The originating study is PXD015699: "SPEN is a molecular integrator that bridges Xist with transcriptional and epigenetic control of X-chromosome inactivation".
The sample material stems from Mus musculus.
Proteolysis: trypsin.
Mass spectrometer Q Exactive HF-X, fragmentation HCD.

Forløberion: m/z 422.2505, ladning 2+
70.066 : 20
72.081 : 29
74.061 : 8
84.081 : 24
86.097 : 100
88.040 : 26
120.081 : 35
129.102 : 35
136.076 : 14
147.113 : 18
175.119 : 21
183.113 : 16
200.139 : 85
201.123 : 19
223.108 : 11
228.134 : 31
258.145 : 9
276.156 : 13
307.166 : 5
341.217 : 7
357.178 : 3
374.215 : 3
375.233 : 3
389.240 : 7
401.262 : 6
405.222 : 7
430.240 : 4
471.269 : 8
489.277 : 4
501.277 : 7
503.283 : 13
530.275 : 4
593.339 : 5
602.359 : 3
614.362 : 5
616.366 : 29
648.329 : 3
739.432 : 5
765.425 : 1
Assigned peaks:
y_1	147.11
y_2	276.16
y_3	389.24
y_4	503.28
y_5	616.37
b_2	228.13
b_3	341.22
y_1-H2O	129.10
y_2-H2O	258.15
a_2	200.14
internal NIE	357.18
imm(K-NH3)	84.08
imm(L/I)	86.10
Possible sequences:
#1 NILNIEK: firm, 99%
Molecular formula: C37H66N10O12
Monoisotopic mass: 842.4862 Da
Explained intensity: 58%
Backbone bonds with an ion: 5 of 6
Protein: Translation machinery-associated protein 16 (Tma16, Q9CR02)
Protein positions: 175-181
Protein's organism: Mus musculus
Observed mass: 842.486 Da
Order not fixed by the main ion series: N1-I2